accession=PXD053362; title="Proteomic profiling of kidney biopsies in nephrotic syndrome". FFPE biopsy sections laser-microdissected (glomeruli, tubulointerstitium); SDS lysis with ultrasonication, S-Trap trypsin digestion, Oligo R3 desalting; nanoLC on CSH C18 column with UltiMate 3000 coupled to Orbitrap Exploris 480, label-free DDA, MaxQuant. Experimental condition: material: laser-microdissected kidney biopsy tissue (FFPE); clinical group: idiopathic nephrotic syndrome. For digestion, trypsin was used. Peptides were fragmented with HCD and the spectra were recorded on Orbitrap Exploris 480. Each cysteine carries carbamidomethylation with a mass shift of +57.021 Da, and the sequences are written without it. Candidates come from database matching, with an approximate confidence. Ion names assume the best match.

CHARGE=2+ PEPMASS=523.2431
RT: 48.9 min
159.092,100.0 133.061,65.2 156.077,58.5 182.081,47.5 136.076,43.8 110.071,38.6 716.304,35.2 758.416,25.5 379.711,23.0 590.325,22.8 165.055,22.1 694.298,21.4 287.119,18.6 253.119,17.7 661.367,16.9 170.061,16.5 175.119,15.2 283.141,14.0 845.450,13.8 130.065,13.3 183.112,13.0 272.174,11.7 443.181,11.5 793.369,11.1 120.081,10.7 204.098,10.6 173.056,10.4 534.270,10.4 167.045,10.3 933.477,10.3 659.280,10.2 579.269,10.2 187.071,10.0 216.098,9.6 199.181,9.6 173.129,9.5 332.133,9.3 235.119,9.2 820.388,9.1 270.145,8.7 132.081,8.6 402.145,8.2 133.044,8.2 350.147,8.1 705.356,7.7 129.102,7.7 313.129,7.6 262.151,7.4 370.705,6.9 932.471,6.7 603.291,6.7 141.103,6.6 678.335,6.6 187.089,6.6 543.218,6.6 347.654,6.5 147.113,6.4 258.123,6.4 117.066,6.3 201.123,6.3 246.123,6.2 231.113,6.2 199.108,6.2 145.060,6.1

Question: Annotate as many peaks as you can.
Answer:
110.071  Imm-H
133.044  Imm-C(cam)
136.076  Imm-Y
182.081  y1+
253.119  y2+
332.133  b3-H2O+
347.654  b6++
350.147  b3+
534.270  b5+
579.269  int PHLAC
694.298  b6+
793.369  b7+

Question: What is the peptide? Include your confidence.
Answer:
1. DPHLACVAY [confident]

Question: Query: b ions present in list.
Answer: b3, b5, b6 and b7.

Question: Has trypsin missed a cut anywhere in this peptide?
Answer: Zero.

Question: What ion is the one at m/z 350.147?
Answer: That peak, m/z 350.147, is b3+: the first 3 residues (DPH), charge 1+.

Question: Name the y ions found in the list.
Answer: y1 and y2.